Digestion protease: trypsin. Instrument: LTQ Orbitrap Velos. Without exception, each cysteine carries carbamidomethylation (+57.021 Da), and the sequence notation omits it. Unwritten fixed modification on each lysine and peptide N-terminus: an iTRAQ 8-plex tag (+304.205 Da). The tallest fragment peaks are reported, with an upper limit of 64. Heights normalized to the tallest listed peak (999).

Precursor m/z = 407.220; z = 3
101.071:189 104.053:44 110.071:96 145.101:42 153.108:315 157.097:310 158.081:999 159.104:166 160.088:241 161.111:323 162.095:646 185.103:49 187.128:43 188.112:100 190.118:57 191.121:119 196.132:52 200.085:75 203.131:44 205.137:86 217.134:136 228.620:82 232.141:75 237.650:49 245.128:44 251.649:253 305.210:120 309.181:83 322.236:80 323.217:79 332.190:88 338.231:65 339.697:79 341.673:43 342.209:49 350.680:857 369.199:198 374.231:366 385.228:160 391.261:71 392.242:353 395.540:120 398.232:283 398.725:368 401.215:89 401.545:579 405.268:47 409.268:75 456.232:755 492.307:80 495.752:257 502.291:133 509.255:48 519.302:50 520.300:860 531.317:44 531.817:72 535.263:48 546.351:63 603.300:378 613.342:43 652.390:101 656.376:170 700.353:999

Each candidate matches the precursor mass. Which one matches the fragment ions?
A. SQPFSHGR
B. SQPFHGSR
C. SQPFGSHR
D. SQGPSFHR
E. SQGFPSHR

A, namely SQPFSHGR.

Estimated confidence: 0.99
Peak annotations: 101.071 imm(Q), 110.071 imm(H), 185.103 y3²⁺, 217.134 PF-CO internal, 228.620 y4²⁺, 232.141 y2, 245.128 PF internal, 305.210 cleaved tag, 341.673 y6-H2O²⁺, 350.680 y6²⁺, 369.199 y3, 392.242 b1, 401.215 precursor-H2O³⁺, 401.545 precursor-NH3³⁺, 456.232 y4, 492.307 a2, 502.291 b2-H2O, 520.300 b2, 603.300 y5, 700.353 y6